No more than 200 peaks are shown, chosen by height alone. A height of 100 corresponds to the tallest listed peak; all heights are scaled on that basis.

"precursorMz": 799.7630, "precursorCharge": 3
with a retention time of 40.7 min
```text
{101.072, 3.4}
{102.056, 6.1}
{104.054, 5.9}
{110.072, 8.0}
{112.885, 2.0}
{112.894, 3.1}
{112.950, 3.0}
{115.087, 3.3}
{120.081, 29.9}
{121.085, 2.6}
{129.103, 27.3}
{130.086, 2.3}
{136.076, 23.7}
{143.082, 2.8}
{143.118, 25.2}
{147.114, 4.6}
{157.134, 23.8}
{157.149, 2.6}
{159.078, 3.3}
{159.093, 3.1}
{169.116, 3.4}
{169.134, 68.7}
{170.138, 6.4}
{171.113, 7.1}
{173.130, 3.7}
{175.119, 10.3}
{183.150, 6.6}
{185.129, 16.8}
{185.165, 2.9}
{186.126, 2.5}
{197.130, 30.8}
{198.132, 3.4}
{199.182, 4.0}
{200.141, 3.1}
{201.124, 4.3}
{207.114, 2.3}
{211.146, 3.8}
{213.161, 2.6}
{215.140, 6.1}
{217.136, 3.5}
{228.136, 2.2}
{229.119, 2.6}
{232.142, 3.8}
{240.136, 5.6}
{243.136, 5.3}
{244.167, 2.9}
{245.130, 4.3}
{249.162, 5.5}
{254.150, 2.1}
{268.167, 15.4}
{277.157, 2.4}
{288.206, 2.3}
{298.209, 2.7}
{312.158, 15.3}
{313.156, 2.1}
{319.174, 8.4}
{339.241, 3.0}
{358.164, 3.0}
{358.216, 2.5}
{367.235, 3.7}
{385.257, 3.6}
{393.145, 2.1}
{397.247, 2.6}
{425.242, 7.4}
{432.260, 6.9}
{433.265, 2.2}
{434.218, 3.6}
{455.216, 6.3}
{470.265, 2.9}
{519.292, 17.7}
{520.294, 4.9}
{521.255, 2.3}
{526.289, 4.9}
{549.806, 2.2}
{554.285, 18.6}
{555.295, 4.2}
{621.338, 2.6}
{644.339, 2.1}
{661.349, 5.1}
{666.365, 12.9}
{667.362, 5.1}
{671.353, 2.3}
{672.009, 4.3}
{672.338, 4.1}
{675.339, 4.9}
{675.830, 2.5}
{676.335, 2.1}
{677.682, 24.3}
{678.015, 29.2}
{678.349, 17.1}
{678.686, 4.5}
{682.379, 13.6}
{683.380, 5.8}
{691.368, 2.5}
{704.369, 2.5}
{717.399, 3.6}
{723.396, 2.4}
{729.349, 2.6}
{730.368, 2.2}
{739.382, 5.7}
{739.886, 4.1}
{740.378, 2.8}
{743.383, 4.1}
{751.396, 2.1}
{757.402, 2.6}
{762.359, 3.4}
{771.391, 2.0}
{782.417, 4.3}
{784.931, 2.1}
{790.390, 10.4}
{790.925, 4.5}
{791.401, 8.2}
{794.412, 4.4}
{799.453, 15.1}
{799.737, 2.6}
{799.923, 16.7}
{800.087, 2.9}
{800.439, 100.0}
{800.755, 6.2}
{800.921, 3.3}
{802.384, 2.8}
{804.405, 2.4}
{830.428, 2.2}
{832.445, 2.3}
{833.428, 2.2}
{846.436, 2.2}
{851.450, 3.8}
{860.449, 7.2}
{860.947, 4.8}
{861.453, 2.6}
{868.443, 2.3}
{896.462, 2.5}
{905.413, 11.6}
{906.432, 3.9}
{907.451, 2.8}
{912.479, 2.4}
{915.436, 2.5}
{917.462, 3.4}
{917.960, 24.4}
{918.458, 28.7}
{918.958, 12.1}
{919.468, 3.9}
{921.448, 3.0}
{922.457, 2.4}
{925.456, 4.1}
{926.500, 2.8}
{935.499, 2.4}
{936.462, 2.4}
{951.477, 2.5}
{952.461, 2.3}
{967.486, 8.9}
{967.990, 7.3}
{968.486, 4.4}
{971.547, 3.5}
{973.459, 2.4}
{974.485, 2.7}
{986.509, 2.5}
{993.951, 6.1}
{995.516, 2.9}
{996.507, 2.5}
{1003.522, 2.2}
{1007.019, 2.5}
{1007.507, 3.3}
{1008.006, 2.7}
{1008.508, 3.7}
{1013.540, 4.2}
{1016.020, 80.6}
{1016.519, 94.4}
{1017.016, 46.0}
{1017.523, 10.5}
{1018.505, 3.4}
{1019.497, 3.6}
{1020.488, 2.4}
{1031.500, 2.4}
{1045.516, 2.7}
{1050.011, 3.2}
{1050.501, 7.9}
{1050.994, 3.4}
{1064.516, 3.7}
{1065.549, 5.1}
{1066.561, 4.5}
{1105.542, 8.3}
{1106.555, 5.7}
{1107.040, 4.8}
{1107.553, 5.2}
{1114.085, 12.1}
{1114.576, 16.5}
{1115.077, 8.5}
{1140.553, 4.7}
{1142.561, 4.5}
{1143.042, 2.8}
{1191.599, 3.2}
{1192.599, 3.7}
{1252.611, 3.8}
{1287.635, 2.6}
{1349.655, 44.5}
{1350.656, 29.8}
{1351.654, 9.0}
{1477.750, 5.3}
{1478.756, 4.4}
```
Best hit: GIPVPVDLEKPFSIDENLW[Oxidation]GR
Certainty: highly likely, 90%
Could also be: -
PTMs: oxidation on W19; Molecular formula: C110H169N27O33; Theoretical neutral mass: 2396.2376 Da; Protein: Argininosuccinate synthase (argG, P61527); Position in protein: 163-183; Species: Methanococcus maripaludis; Observed mass: 2396.267 Da
Peak annotations: 102.06 (immonium E), 120.08 (immonium F), 121.09 (immonium F M+1), 143.12 (a2), 159.09 (immonium W), 171.11 (b2), 175.12 (y1), 232.14 (y2), 268.17 (b3), 312.16 (int PVD), 339.24 (a4), 358.16 (int DLE), 367.24 (b4), 425.24 (int PVDL), 434.22 (y3), 554.29 (int PVDLE), 661.35 (y5), 675.34 (y11²⁺), 682.38 (int PVDLEK), 683.38 (int PVDLEK M+1), 730.37 (y12-H2O²⁺), 739.38 (y12²⁺), 739.89 (y12²⁺ M+1), 790.39 (y6), 851.45 (y14-H2O²⁺), 860.45 (y14²⁺), 860.95 (y14²⁺ M+1), 861.45 (y14²⁺ M+2), 905.41 (y7), 917.46 (b17-NH3²⁺), 917.96 (y15²⁺), 918.46 (y15²⁺ M+1), 918.96 (y15²⁺ M+2), 919.47 (y15²⁺ M+3), 967.49 (y16²⁺), 967.99 (y16²⁺ M+1), 968.49 (y16²⁺ M+2), 1007.02 (y17-H2O²⁺), 1007.51 (y17-NH3²⁺), 1008.01 (y17-NH3²⁺ M+1), 1008.51 (y17-NH3²⁺ M+2), 1016.02 (y17²⁺), 1016.52 (y17²⁺ M+1), 1017.02 (y17²⁺ M+2), 1017.52 (y17²⁺ M+3), 1018.51 (y8), 1065.55 (y18²⁺), 1105.54 (y9), 1114.09 (y19²⁺), 1252.61 (y10), 1349.66 (y11), 1350.66 (y11 M+1), 1351.65 (y11 M+2), 1477.75 (y12), 1478.76 (y12 M+1)

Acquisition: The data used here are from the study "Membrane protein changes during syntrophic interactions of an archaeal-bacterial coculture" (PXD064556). Species in the dataset: Nitratidesulfovibrio vulgaris str. Hildenborough and Methanococcus maripaludis S2. Sample conditions: material: whole cells; medium: CCMA medium, anaerobic, 37 °C; time: stationary phase. Proteins were cut into peptides with trypsin. Instrument = Orbitrap Exploris 480; fragmentation = HCD.